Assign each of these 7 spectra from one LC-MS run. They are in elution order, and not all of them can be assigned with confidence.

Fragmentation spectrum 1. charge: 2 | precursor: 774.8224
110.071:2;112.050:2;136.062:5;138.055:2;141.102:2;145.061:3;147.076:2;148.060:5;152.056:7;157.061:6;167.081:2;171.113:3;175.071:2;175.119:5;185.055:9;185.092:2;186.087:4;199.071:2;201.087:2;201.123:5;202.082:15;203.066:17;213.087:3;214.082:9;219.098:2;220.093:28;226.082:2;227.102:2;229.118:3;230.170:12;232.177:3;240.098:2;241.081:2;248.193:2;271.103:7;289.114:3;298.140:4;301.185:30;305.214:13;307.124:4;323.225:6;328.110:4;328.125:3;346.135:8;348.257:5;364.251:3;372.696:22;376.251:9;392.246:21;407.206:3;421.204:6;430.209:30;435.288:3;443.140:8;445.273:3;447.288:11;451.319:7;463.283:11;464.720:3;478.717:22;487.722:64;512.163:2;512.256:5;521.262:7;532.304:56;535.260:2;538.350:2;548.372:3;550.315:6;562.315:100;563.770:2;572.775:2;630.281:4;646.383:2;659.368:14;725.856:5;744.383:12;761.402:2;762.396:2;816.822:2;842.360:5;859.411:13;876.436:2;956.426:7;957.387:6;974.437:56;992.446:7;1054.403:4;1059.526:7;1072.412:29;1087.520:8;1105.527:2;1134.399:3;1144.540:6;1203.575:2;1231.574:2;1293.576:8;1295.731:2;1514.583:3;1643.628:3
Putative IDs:
- [TMTpro]-SAS[Phospho]PDDDLGSSN | firm
Modified residues: a TMTpro tag on the N-terminus and phosphorylation on S3
Taxon: Mus musculus
Assignments:
| m/z | ion |
|---|---|
| 220.09 | y2 |
| 307.12 | y3 |
| 392.25 | b1 |
| 463.28 | b2 |
| 630.28 | b3 |
| 842.36 | b5 |
| 957.39 | b6 |
| 1072.41 | b7 |
| 202.08 | y2-H2O |
| 203.07 | y2-NH3 |
| 289.11 | y3-H2O |
| 346.14 | y4-H2O |
| 445.27 | b2-H2O |
| 532.30 | b3-H3PO4 |
| 744.38 | b5-H3PO4 |
| 859.41 | b6-H3PO4 |
| 974.44 | b7-H3PO4 |
| 1054.40 | b7-H2O |
| 1087.52 | b8-H3PO4 |
| 1144.54 | b9-H3PO4 |
| 1231.57 | b10-H3PO4 |
| 364.25 | a1 |
| 435.29 | a2 |
| 443.14 | int. PDDD |
| 305.21 | tag ion |

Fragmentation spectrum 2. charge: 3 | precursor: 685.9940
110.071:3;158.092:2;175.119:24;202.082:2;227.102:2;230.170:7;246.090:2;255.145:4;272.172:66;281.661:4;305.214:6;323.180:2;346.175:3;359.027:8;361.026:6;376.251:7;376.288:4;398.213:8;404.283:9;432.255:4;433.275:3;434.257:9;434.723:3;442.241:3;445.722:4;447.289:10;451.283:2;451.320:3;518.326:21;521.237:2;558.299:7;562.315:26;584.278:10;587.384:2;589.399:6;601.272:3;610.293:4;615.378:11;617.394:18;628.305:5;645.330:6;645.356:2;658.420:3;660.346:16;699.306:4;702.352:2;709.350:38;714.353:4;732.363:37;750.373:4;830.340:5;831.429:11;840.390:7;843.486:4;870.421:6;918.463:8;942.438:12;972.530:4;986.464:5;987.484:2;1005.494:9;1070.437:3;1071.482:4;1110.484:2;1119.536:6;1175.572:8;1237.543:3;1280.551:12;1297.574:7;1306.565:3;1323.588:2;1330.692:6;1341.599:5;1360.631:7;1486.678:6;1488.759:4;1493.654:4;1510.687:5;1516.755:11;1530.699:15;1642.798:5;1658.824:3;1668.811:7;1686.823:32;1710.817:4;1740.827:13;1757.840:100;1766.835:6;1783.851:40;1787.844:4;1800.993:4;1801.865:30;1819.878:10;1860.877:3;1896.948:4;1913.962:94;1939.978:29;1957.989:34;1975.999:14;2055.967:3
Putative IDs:
- [TMTpro]-VNVPEESRN[Deamidated]GETS[Phospho]PR | good
Modified residues: a TMTpro tag on the N-terminus, deamidation on N9 and phosphorylation on S13
Taxon: Mus musculus
Assignments:
| m/z | ion |
|---|---|
| 175.12 | y1 |
| 272.17 | y2 |
| 404.28 | b1 |
| 518.33 | b2 |
| 617.39 | b3 |
| 843.49 | b5 |
| 972.53 | b6 |
| 1330.69 | b9 |
| 1516.76 | b11 |
| 158.09 | y1-NH3 |
| 255.15 | y2-NH3 |
| 442.24 | y4-H3PO4 |
| 628.31 | y6-H3PO4 |
| 986.46 | y9-H3PO4 |
| 1341.60 | y12-H3PO4 |
| 750.37 | b11-NH3^2 |
| 1686.82 | b13-H3PO4 |
| 376.29 | a1 |
| 589.40 | a3 |
| 1488.76 | a11 |
| 2055.97 | precursor |
| 305.21 | tag ion |

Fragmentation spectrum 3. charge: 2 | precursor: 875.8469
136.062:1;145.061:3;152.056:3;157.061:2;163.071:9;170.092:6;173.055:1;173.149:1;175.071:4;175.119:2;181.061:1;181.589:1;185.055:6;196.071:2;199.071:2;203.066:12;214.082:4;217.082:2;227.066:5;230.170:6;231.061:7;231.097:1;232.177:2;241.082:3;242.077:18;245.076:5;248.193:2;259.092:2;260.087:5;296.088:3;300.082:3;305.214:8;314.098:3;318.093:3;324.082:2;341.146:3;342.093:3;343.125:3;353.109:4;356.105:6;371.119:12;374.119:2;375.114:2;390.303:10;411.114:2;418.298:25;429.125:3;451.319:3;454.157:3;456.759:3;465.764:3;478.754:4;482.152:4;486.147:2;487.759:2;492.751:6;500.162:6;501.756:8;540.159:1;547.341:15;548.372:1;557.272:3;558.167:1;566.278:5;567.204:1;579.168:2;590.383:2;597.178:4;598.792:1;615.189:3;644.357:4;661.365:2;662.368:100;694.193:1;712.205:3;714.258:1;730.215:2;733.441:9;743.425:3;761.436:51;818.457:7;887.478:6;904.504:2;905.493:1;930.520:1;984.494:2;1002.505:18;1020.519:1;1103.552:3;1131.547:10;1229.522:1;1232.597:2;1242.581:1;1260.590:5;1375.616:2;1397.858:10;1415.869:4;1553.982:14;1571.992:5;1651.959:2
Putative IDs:
- [TMTpro]-IEDVGS[Phospho]DEEDDSG | firm
Modified residues: a TMTpro tag on the N-terminus and phosphorylation on S6
Taxon: Mus musculus
Assignments:
| m/z | ion |
|---|---|
| 163.07 | y2 |
| 418.30 | b1 |
| 547.34 | b2 |
| 662.37 | b3 |
| 761.44 | b4 |
| 818.46 | b5 |
| 1229.52 | b8 |
| 145.06 | y2-H2O |
| 260.09 | y3-H2O |
| 375.11 | y4-H2O |
| 644.36 | b3-H2O |
| 743.43 | b4-H2O |
| 887.48 | b6-H3PO4 |
| 1002.51 | b7-H3PO4 |
| 1131.55 | b8-H3PO4 |
| 1260.59 | b9-H3PO4 |
| 1375.62 | b10-H3PO4 |
| 390.30 | a1 |
| 733.44 | a4 |
| 175.07 | int. DS-CO |
| 185.06 | int. DS-H2O |
| 203.07 | int. DS |
| 217.08 | int. ED-CO |
| 227.07 | int. ED-H2O |
| 231.06 | int. DD |
| 231.10 | int. EE-CO |
| 241.08 | int. EE-H2O |
| 245.08 | int. ED |
| 259.09 | int. EE |
| 300.08 | int. DDS-H2O |
| 318.09 | int. DDS |
| 374.12 | int. DEE |
| 305.21 | tag ion |

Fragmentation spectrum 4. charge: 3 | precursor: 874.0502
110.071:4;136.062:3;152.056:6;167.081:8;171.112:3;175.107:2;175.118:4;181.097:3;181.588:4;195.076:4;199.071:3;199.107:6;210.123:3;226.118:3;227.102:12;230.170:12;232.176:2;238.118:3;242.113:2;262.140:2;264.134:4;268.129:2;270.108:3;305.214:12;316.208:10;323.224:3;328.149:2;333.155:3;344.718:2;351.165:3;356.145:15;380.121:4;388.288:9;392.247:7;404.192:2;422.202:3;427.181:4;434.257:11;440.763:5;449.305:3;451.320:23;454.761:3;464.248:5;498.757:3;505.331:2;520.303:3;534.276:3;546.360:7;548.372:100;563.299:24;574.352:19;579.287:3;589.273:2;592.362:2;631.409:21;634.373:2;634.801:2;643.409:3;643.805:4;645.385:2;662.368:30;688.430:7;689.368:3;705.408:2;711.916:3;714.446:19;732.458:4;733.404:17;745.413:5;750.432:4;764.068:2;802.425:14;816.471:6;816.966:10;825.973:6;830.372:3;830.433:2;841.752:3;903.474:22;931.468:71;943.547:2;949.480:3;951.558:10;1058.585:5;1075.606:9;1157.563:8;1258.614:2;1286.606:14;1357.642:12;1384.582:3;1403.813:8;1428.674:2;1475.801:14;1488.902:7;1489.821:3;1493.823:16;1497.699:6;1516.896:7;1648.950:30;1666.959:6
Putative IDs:
- [TMTpro]-EEVAS[Phospho]EPEEAAS[Phospho]PTT[Phospho]PK[TMTpro] | firm
Modified residues: a TMTpro tag on the N-terminus, phosphorylation on S5, phosphorylation on S12, phosphorylation on T15 and a TMTpro tag on K17
Taxon: Mus musculus
Assignments:
| m/z | ion |
|---|---|
| 451.32 | y1 |
| 548.37 | y2 |
| 830.43 | y4 |
| 464.25 | y5^2 |
| 434.26 | b1 |
| 563.30 | b2 |
| 662.37 | b3 |
| 733.40 | b4 |
| 1384.58 | b9 |
| 631.41 | y3-H3PO4 |
| 316.21 | y3-H3PO4^2 |
| 732.46 | y4-H3PO4 |
| 498.76 | y6-H3PO4^2 |
| 534.28 | y7-H3PO4^2 |
| 802.43 | b5-H3PO4 |
| 931.47 | b6-H3PO4 |
| 1157.56 | b8-H3PO4 |
| 1286.61 | b9-H3PO4 |
| 1357.64 | b10-H3PO4 |
| 1428.67 | b11-H3PO4 |
| 634.37 | a3 |
| 705.41 | a4 |
| 171.11 | int. VA |
| 181.10 | int. PT-H2O |
| 199.11 | int. PT |
| 227.10 | int. EP |
| 356.15 | int. EPE |
| 380.12 | int. PTT[Phospho] |
| 427.18 | int. PEEA |
| 305.21 | tag ion |

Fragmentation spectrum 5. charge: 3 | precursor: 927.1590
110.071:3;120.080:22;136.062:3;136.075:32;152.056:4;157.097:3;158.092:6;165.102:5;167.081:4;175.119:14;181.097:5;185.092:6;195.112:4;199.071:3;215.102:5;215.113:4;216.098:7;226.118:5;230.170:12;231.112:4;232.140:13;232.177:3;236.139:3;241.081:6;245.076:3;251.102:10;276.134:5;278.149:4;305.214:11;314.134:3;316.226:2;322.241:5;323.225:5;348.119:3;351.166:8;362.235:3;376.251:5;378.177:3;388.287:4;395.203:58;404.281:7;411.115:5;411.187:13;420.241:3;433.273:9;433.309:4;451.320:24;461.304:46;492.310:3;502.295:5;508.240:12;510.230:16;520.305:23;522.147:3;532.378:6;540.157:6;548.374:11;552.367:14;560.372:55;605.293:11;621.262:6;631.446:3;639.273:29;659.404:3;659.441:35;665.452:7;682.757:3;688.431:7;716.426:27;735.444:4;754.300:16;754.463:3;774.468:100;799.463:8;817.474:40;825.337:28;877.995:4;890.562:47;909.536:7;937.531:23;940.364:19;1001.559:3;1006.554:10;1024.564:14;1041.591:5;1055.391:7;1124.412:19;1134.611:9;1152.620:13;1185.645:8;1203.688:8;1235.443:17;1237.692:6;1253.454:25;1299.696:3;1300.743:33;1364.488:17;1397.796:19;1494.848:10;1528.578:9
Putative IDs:
- [TMTpro]-GASPVTPSTT[Phospho]PPPPTDPQLTK[TMTpro] isolated at M+2 | fair
- [TMTpro]-GASPVTPST[Phospho]TPPPPTDPQLTK[TMTpro] isolated at M+2 | speculative
These differ only in where the modification sits.
Taxon: Mus musculus
Assignments for the first candidate:
| m/z | ion |
|---|---|
| 451.32 | y1 |
| 552.37 | y2 |
| 665.45 | y3 |
| 890.56 | y5 |
| 1203.69 | y8 |
| 1300.74 | y9 |
| 1397.80 | y10 |
| 1494.85 | y11 |
| 362.24 | b1 |
| 433.27 | b2 |
| 520.31 | b3 |
| 716.43 | b5 |
| 817.47 | b6 |
| 1001.56 | b8 |
| 433.31 | y1-H2O |
| 502.30 | b3-H2O |
| 799.46 | b6-H2O |
| 1185.65 | b10-H3PO4 |
| 492.31 | a3 |
| 688.43 | a5 |
| 314.13 | int. PTD |
| 411.19 | int. PPTD |
| 508.24 | int. PPPTD |
| 605.29 | int. PPPPTD |
| 305.21 | tag ion |

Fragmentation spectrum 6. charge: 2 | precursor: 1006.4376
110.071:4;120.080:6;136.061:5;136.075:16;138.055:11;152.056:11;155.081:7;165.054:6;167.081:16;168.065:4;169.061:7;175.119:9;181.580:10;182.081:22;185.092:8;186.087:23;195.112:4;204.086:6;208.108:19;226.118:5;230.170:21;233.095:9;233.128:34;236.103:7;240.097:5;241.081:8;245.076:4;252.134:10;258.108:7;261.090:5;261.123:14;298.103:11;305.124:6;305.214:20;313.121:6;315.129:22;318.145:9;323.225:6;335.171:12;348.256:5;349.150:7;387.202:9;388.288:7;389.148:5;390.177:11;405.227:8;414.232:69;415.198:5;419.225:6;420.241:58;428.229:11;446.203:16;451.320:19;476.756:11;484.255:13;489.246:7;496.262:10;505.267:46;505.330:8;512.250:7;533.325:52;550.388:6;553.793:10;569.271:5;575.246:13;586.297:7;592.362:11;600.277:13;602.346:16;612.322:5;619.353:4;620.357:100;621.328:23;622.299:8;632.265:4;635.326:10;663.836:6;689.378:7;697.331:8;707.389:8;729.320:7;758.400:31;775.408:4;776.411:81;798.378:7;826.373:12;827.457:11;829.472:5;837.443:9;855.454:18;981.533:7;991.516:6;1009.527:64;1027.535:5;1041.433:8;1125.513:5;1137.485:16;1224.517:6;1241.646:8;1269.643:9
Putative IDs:
- [TMTpro]-DLSSS[Phospho]PPGPYGQEMY | firm
Modified residues: a TMTpro tag on the N-terminus and phosphorylation on S5
Taxon: Mus musculus
Assignments:
| m/z | ion |
|---|---|
| 182.08 | y1 |
| 313.12 | y2 |
| 1041.43 | y9 |
| 420.24 | b1 |
| 533.33 | b2 |
| 620.36 | b3 |
| 707.39 | b4 |
| 1125.51 | b8 |
| 602.35 | b3-H2O |
| 689.38 | b4-H2O |
| 776.41 | b5-H3PO4 |
| 1027.54 | b8-H3PO4 |
| 505.33 | a2 |
| 592.36 | a3 |
| 252.13 | int. PPG |
| 315.13 | int. GQE |
| 318.15 | int. GPY |
| 349.15 | int. YGQ |
| 389.15 | int. QEM |
| 415.20 | int. PGPY |
| 446.20 | int. PYGQ |
| 512.25 | int. PPGPY |
| 569.27 | int. PPGPYG |
| 575.25 | int. PYGQE |
| 600.28 | int. PGPYGQ |
| 136.08 | imm(Y) |
| 305.21 | tag ion |

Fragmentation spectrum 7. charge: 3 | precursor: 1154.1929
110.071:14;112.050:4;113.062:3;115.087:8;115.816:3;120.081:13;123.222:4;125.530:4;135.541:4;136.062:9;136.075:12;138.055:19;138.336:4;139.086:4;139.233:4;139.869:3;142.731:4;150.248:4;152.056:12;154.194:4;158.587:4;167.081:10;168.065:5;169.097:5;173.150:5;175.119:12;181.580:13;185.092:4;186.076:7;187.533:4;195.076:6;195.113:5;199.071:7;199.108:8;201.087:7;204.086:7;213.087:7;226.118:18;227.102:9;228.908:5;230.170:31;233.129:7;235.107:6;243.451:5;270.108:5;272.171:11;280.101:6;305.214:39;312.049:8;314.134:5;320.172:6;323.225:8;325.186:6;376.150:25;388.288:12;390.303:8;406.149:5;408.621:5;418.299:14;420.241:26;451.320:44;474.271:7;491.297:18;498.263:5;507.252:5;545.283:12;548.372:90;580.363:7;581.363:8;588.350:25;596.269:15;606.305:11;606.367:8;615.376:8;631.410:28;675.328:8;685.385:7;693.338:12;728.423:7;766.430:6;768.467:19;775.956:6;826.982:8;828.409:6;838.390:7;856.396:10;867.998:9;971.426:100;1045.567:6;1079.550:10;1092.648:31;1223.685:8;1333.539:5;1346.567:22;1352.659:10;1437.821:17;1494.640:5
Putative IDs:
- [TMTpro]-DGESYDPYDFSEAETQMPQVHT[Phospho]PK[TMTpro] isolated at M+1 | good
Modified residues: a TMTpro tag on the N-terminus, phosphorylation on T22 and a TMTpro tag on K24
Taxon: Mus musculus
Assignments:
| m/z | ion |
|---|---|
| 451.32 | y1 |
| 548.37 | y2 |
| 420.24 | b1 |
| 606.31 | b3 |
| 693.34 | b4 |
| 856.40 | b5 |
| 971.43 | b6 |
| 1346.57 | b9 |
| 631.41 | y3-H3PO4 |
| 768.47 | y4-H3PO4 |
| 1092.65 | y7-H3PO4 |
| 1223.69 | y8-H3PO4 |
| 675.33 | b4-H2O |
| 838.39 | b5-H2O |
| 828.41 | a5 |
| 185.09 | int. DP-CO |
| 201.09 | int. EA |
| 213.09 | int. DP |
| 226.12 | int. PQ |
| 235.11 | int. FS |
| 325.19 | int. PQV |
| 376.15 | int. YDP |
| 110.07 | imm(H) |
| 120.08 | imm(F) |
| 136.08 | imm(Y) |
| 305.21 | tag ion |

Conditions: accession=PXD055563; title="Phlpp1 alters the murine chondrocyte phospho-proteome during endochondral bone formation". The material is from Mus musculus. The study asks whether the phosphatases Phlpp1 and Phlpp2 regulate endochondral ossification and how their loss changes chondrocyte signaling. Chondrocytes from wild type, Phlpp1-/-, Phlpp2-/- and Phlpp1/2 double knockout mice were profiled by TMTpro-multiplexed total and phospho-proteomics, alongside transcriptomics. Recorded for this sample: material: chondrocytes; extract: phosphopeptide enriched (Fe-NTA); fraction: 09. Enzyme: trypsin. The data come from Orbitrap Fusion Lumos.